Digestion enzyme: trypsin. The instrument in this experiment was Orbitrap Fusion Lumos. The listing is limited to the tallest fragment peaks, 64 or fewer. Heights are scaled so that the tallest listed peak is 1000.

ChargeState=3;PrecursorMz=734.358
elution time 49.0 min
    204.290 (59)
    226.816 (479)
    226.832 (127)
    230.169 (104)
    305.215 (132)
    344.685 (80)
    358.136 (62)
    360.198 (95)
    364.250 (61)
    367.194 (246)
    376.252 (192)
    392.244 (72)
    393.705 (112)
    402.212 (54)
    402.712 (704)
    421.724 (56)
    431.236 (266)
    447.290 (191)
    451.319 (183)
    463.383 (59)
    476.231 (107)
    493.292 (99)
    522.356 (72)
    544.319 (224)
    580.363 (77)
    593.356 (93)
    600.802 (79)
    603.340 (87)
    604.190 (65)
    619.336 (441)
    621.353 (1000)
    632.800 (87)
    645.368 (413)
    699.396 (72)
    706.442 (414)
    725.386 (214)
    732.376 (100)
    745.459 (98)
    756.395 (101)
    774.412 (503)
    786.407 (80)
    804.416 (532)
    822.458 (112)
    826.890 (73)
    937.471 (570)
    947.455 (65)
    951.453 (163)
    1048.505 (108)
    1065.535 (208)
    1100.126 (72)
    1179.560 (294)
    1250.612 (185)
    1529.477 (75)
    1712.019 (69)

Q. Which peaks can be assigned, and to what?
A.
360.198,y3
431.236,y4
544.319,y5
645.368,y6
774.412,y7
937.471,y8
1065.535,y9
1250.612,y11
376.252,b1
447.290,b2
619.336,b4
804.416,b6
951.453,b7
756.395,y7-H2O
1048.505,y9-NH3
786.407,b6-H2O
358.136,AGDN internal
305.215,whole tag

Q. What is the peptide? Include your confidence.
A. (+304.21)-AAGDNAM(+15.99)ANQYETLANAR [0.99]

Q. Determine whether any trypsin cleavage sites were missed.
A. None.

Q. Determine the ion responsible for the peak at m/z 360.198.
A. You are looking at y3 at m/z 360.198, which corresponds to the last 3 residues (NAR), charge 1+.

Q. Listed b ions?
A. b1, b2, b4, b6 and b7.